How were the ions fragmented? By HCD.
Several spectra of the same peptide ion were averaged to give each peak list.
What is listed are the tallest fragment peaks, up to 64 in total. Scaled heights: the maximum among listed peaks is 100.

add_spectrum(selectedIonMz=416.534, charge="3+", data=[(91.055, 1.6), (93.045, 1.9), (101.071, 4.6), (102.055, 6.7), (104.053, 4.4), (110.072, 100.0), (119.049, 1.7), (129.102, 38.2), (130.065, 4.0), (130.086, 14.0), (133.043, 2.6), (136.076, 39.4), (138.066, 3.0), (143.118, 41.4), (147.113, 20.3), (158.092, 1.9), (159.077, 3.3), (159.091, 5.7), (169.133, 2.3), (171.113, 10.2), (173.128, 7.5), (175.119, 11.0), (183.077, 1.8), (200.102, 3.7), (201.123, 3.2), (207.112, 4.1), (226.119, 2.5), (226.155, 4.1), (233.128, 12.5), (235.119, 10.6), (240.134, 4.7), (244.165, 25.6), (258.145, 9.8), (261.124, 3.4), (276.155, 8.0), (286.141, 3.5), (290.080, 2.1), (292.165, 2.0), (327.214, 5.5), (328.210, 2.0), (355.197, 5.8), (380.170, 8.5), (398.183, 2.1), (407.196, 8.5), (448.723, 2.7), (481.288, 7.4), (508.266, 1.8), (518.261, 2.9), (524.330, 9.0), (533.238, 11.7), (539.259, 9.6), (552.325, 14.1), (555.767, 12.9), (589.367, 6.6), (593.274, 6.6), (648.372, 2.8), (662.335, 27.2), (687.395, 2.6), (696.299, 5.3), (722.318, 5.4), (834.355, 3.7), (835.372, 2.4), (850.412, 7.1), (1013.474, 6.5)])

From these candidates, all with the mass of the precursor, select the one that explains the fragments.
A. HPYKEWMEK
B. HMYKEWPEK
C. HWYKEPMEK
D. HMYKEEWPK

Answer: A
Matched ions (b and y): 10 for A, 3 for B, 4 for C and 3 for D.

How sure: 0.99
Marked peaks: imm(H) 110.072, imm(Y) 136.076, y(1)-H2O 129.102, y(1) 147.113, y(1)-NH3 130.086, y(8)++ 555.767, int PY-CO 233.128, b(2) 235.119, y(2)-H2O 258.145, b(3)-H2O 380.170, y(3) 407.196, y(2) 276.155, y(6) 850.412, imm(E) 102.055, y(4) 593.274, y(7) 1013.474, imm(W) 159.091, y(5) 722.318, imm(M) 104.053, int PY 261.124, int PYKE 518.261, int PYKEWM 835.372, b(3) 398.183, int YK 292.165, b(4)-H2O 508.266